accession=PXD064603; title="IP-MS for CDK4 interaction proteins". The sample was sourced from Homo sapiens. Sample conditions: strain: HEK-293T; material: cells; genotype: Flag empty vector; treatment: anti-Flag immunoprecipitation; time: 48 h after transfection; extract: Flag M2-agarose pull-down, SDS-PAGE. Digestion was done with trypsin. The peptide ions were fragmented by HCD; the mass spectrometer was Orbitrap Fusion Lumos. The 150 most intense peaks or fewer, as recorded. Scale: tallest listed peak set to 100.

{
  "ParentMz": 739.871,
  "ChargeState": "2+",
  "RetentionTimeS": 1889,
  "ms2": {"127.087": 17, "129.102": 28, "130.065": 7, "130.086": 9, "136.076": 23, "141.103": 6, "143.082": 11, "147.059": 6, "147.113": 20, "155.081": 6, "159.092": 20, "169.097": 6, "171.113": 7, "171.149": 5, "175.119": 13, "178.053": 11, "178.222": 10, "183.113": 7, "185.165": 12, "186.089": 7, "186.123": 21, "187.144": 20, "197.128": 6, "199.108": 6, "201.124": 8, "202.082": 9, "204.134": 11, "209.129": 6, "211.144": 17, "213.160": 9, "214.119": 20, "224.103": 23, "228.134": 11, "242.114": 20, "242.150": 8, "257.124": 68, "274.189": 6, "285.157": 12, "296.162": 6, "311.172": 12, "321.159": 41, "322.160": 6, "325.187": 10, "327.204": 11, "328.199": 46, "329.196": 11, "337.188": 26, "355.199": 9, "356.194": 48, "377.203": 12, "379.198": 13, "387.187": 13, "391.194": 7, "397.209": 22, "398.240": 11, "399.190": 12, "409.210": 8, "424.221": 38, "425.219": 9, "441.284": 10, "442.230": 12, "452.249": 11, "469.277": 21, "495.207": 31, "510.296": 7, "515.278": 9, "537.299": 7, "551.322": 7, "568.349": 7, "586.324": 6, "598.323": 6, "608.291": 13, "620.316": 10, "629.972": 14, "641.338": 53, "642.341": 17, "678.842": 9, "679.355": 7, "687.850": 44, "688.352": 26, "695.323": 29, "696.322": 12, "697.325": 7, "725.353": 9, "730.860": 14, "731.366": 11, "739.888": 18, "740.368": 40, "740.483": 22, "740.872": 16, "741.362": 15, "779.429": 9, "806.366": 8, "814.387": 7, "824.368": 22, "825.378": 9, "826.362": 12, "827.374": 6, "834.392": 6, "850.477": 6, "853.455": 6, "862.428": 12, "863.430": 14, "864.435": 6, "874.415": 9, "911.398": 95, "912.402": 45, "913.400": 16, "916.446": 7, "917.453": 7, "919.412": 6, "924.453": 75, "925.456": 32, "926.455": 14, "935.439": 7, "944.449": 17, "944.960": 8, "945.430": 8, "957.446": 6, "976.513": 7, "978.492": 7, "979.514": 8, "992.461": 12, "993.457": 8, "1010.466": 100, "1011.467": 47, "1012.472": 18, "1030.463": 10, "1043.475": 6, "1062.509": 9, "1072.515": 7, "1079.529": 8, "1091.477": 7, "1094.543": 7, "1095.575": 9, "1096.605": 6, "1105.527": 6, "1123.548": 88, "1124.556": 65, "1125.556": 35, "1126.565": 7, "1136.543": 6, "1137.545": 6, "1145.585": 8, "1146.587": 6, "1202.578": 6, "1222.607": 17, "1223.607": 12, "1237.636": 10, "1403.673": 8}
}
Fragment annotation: 129.102 = y1-18 | 130.086 = y1-17 | 143.082 = b2 | 147.113 = y1 | 257.124 = b3 | 285.157 = int(ANV) | 327.204 = int(NVL) | 328.199 = a4 | 356.194 = b4 | 398.240 = int(ANVL) | 441.284 = a5 | 452.249 = b5-17 | 469.277 = b5 | 495.207 = y3 | 551.322 = b6-17 | 568.349 = b6 | 608.291 = y4 | 695.323 = y5 | 696.322 = y5 M+1 | 697.325 = y5 M+2 | 730.860 = precursor-18^2 | 731.366 = precursor-18^2 M+1 | 824.368 = y6 | 825.378 = y6 M+1 | 911.398 = y7 | 912.402 = y7 M+1 | 913.400 = y7 M+2 | 992.461 = y8-18 | 993.457 = y8-18 M+1 | 1010.466 = y8 | 1011.467 = y8 M+1 | 1012.472 = y8 M+2 | 1123.548 = y9 | 1124.556 = y9 M+1 | 1125.556 = y9 M+2 | 1126.565 = y9 M+3
Candidate: AANVLVSESLM[Carbamidomethyl]C[Carbamidomethyl]K
Certainty: 0.75
Next best: another sequence or form, 0.25
Neutral mass: 1477.727 Da